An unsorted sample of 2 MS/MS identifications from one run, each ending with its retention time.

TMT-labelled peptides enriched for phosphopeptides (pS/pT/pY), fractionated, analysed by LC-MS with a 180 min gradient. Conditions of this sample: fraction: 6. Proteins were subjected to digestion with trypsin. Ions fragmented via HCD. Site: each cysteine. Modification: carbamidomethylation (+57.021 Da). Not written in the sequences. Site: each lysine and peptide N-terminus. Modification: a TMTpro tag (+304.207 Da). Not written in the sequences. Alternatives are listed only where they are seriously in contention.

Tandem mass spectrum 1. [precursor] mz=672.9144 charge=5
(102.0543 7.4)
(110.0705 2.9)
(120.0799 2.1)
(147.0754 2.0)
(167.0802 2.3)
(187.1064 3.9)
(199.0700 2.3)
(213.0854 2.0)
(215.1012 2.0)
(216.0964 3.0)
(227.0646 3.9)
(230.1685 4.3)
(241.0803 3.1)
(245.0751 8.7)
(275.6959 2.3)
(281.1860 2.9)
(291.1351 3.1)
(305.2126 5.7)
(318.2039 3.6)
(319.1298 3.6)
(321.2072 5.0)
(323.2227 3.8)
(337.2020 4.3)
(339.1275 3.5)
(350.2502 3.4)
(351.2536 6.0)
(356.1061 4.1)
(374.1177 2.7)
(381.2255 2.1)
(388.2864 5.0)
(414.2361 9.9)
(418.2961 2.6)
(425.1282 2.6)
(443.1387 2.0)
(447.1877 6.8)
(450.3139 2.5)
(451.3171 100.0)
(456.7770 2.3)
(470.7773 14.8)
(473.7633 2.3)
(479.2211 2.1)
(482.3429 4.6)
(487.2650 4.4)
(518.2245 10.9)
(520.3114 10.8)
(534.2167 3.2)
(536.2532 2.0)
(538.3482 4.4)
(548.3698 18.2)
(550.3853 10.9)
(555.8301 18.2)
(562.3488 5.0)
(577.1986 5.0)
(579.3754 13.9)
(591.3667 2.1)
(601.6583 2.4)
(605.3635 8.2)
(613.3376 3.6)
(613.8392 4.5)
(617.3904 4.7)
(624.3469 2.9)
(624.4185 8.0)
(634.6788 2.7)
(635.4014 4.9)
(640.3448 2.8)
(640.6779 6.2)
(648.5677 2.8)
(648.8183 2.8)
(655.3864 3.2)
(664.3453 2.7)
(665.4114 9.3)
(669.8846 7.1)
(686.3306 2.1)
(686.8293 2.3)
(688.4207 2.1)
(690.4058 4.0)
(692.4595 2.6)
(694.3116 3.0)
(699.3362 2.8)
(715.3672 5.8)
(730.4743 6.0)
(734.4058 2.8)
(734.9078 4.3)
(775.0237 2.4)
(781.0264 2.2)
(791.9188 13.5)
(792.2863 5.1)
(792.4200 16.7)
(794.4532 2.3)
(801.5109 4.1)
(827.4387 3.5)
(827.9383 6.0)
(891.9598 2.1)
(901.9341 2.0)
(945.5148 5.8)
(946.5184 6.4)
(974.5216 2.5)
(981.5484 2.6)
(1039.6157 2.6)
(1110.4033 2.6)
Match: ISGQHLVAVEEDAES(ph)EDEDEEDVK (prob. 99%)
Fragment ions: [(102.0543, "E immonium"), (110.0705, "H immonium"), (187.1064, "internal DV-CO"), (215.1012, "internal DV"), (227.0646, "internal ED-H2O"), (245.0751, "internal ED"), (275.6959, "y2^2"), (305.2126, "tag ion"), (356.1061, "internal EED-H2O"), (374.1177, "internal EED"), (414.2361, "b5^2"), (418.2961, "b1"), (451.3171, "y1"), (470.7773, "b6^2"), (520.3114, "b7^2"), (550.3853, "y2"), (555.8301, "b8^2"), (562.3488, "b3"), (605.3635, "b9^2"), (665.4114, "y3"), (669.8846, "b10^2"), (690.4058, "b4"), (734.4058, "b11^2"), (734.9078, "b11^2 iso1"), (791.9188, "b12^2"), (792.4200, "b12^2 iso1"), (794.4532, "y4"), (827.4387, "b13^2"), (827.9383, "b13^2 iso1"), (891.9598, "b14^2"), (1039.6157, "b7")]
RT: 98.8 min

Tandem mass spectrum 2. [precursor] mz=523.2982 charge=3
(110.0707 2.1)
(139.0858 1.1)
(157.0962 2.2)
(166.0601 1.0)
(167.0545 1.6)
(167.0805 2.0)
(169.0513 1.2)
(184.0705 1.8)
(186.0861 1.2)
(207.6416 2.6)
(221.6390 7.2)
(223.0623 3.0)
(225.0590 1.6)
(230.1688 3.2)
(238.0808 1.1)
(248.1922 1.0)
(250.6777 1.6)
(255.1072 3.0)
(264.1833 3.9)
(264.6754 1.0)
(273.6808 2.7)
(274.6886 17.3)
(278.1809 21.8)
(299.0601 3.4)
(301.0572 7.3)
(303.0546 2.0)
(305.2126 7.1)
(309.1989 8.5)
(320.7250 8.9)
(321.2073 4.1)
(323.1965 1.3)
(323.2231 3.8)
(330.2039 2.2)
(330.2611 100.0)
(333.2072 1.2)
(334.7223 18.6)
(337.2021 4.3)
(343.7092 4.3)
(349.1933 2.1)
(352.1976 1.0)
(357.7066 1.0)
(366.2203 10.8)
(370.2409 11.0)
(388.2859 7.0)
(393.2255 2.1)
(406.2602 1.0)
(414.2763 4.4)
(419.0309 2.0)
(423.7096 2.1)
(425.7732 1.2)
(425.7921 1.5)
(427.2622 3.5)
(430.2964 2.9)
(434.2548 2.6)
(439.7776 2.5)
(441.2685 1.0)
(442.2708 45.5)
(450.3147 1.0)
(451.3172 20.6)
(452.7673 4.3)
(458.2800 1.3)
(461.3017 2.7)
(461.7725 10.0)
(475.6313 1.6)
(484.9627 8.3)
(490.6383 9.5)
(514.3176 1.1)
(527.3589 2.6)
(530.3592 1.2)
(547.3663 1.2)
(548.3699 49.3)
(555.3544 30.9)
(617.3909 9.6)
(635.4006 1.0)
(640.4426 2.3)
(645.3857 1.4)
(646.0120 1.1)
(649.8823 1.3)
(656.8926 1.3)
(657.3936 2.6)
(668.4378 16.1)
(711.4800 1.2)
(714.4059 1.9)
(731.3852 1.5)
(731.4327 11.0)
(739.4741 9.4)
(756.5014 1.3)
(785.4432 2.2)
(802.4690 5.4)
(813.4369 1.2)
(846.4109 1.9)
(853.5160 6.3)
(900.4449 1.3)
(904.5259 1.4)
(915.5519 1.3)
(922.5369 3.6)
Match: HLLANS(ph)PK (prob. 99%)
Fragment ions: [(110.0707, "H immonium"), (186.0861, "internal AN"), (221.6390, "b1^2"), (274.6886, "y2^2"), (278.1809, "b2^2"), (305.2126, "tag ion"), (309.1989, "y3-H3PO4^2"), (334.7223, "b3^2"), (366.2203, "y4-H3PO4^2"), (370.2409, "b4^2"), (414.2763, "a1"), (427.2622, "b5^2"), (442.2708, "b1"), (451.3172, "y1"), (458.2800, "y6-H3PO4^2"), (461.7725, "b6-H3PO4^2"), (490.6383, "parent-H3PO4^3"), (527.3589, "a2"), (530.3592, "y2-H2O"), (548.3699, "y2"), (555.3544, "b2"), (617.3909, "y3-H3PO4"), (640.4426, "a3"), (668.4378, "b3"), (711.4800, "a4"), (731.4327, "y4-H3PO4"), (739.4741, "b4"), (802.4690, "y5-H3PO4"), (853.5160, "b5"), (900.4449, "y5"), (915.5519, "y6-H3PO4"), (922.5369, "b6-H3PO4")]
RT: 68.4 min